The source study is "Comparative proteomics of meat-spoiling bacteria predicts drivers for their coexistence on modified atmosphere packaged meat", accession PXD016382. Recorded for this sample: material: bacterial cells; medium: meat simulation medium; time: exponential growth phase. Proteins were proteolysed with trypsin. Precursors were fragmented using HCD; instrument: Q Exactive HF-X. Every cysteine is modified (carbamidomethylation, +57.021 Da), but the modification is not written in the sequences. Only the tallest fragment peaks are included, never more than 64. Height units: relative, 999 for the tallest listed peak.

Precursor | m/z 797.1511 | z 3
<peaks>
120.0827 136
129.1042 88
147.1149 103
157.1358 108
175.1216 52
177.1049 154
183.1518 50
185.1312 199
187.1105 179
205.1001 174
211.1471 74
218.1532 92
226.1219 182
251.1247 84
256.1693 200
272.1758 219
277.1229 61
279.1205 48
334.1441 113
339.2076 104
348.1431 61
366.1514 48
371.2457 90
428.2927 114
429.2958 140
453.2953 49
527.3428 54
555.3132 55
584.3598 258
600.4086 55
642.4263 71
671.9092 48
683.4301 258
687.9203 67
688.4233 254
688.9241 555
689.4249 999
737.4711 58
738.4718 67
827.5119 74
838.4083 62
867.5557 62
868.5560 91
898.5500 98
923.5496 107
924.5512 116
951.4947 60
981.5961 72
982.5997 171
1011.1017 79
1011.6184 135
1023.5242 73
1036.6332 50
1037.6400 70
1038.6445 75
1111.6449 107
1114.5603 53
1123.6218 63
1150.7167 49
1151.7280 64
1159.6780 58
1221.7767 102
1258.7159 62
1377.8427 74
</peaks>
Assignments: y1 +K 147.1149, y2 +A 218.1532, y6 642.4263, y8 +AN 827.5119, y9 +A 898.5500, y12 +PIL 1221.7767, y20(2+) 1011.1017, b2 +IA 185.1312, b3 +A 256.1693, y1-H2O 129.1042, a2 157.1358
Putative peptide: IAALGADVVTKEPILAANPLLTAK
Confidence: high
Modified residues: none
Error: +13.5 ppm
Matched intensity: 16%
Backbone bonds with an ion: 9 of 23
Source protein: Hydroxyacid dehydrogenase (CNY62_12065, A0A1D2LVK5)
Neutral mass: 2388.431 Da
Probable second peptide in the scan: GFEFENAIVGGVVPR/2 at m/z 795.93, with y1 175.1216, b2 205.1001, y2 272.1758, b3 334.1441, y3 371.2457, y6 584.3598, y7 683.4301, y9 867.5557, y10 981.5961